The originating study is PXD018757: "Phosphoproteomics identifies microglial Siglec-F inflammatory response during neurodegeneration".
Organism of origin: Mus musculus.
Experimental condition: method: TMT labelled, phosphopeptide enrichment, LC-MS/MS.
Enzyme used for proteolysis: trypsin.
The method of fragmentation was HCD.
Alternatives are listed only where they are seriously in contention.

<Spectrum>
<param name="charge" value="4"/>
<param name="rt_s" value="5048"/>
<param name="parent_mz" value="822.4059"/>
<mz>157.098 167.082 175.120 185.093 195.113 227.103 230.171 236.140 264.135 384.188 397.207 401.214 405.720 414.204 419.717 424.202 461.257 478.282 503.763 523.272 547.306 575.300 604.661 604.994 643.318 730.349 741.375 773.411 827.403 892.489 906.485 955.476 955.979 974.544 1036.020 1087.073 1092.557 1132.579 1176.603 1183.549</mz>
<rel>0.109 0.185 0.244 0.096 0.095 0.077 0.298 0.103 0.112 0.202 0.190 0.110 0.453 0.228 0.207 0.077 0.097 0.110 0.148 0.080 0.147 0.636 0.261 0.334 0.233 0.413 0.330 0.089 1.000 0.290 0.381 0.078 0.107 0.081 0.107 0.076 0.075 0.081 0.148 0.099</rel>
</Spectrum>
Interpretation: [TMT6plex]-SSGNPS[Phospho]PPALGEGPRPVPPPC[Carbamidomethyl]VPSGGGAPER, 90%
Modified residues: a TMT 6/10/11-plex tag on the N-terminus, phosphorylation on S6 and carbamidomethylation on C21; Formula: C135[13C]4H222N40[15N]O47PS; Precursor mass error: +4.3 ppm; Matched intensity: 63%; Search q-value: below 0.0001; Organism: Mus musculus; Precursor neutral mass: 3285.594 Da
Matched peaks:
m/z 175.120: y1
m/z 401.214: y3
m/z 643.318: y7
m/z 730.349: y8
m/z 827.403: y9
m/z 414.204: y9++
m/z 1183.549: y12
m/z 461.257: b3
m/z 575.300: b4
m/z 955.476: b17++
m/z 384.188: y3-NH3
m/z 741.375: b6-H3PO4
m/z 906.485: b17-H3PO4++
m/z 547.306: a4
m/z 157.098: int(PS-CO)
m/z 167.082: int(PS-H2O)
m/z 185.093: int(PS)
m/z 195.113: int(PP)
m/z 227.103: int(PE)
m/z 230.171: cleaved tag
m/z 955.979: b17++ isotope